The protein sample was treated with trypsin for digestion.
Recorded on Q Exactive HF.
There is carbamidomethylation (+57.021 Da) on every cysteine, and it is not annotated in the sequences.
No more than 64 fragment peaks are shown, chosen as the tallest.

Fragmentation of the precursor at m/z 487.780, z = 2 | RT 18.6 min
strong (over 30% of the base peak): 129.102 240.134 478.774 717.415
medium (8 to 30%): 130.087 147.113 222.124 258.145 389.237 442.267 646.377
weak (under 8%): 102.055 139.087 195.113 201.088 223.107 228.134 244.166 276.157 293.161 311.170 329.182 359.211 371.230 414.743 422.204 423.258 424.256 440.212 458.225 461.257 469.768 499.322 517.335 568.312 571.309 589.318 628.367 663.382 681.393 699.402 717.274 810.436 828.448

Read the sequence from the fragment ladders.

Precursor m/z 487.780 at 2+ works out to 973.545 Da neutral mass.

Here is the y series, read from the C-terminus and starting from water plus a proton (19.018):
y1 147.113: +128.095 = K
y2 276.157: +129.044 = E
y3 389.237: +113.080 = L/I
y4 517.335: +128.098 = K
y5 646.377: +129.042 = E
y6 717.415: +71.038 = A
From the last y ion to the intact peptide (MH+): 257.14 = tentatively E + K, or R + T, order unknown

b series, N-terminal residue first, counted from a proton (1.007):
b2 258.145: +257.138 = tentatively E + K, or R + T, order unknown
b3 329.182: +71.037 = A
b4 458.225: +129.043 = E
b6 699.402: +241.177 = tentatively K + L/I, order unknown
b7 828.448: +129.046 = E
Last b ion to MH+ minus water: 128.09 = K

From these steps alone: <gap 257.138>AEKLEK. Read L as L or I.

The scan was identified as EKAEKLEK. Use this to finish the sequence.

The gap of 257.138 is EK, calculated 257.138.
Peptide mass: 973.544 Da (calculated).

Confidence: 99%
What each peak is: 147.113 (y(1)); 276.157 (y(2)); 389.237 (y(3)); 517.335 (y(4)); 646.377 (y(5)); 717.415 (y(6)); 359.211 (y(6)++); 423.258 (y(7)++); 258.145 (b(2)); 329.182 (b(3)); 458.225 (b(4)); 699.402 (b(6)); 828.448 (b(7)); 129.102 (y(1)-H2O); 130.087 (y(1)-NH3); 371.230 (y(3)-H2O); 499.322 (y(4)-H2O); 628.367 (y(5)-H2O); 414.743 (y(7)-NH3++); 240.134 (b(2)-H2O); 311.170 (b(3)-H2O); 440.212 (b(4)-H2O); 568.312 (b(5)-H2O); 681.393 (b(6)-H2O); 810.436 (b(7)-H2O); 102.055 (a(1)); 478.774 (p-H2O++); 201.088 (internal AE); 442.267 (internal AEKL)